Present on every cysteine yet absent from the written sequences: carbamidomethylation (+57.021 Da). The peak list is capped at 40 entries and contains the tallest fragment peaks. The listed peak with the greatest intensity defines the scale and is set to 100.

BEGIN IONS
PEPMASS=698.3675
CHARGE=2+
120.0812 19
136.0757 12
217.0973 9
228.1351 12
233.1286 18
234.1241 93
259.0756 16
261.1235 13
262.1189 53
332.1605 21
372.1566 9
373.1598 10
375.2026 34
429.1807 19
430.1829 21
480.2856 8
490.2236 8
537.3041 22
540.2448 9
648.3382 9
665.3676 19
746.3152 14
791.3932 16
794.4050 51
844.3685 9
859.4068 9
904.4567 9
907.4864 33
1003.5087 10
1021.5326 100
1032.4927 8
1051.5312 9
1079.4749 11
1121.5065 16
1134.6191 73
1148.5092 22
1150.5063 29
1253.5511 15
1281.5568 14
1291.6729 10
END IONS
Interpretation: NFINIEQGGLYK
Conf.: very strong, 99%
Competing matches: none found
Mods: none
Calculated monoisotopic mass: 1394.7194 Da
Precursor mass error: +0.7 ppm
Explained intensity: 60%
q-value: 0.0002
Organism: Trichoplusia ni
Measured neutral mass: 1394.720 Da
Residues the ladder does not order: N1-F2, G9-K12
Annotation: 480.29: y4, 537.30: y5, 665.37: y6, 794.41: y7, 907.49: y8, 1021.53: y9, 1134.62: y10, 262.12: b2, 375.20: b3, 648.34: y6-NH3, 234.12: a2, 228.14: internal-IN, 120.08: imm F, 136.08: imm Y

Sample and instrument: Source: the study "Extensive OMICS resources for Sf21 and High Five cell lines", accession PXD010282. Organisms in this study: Spodoptera frugiperda and Trichoplusia ni. Recorded for this sample: strain: High Five; material: cells; extract: tryptic peptides, high pH reversed-phase prefractionated; method: MaxQuant Andromeda peak list, HCD FTMS. Proteins were proteolysed with trypsin. These are deconvoluted peaks, so an ion of higher charge, the precursor included, can appear at its 1+ m/z.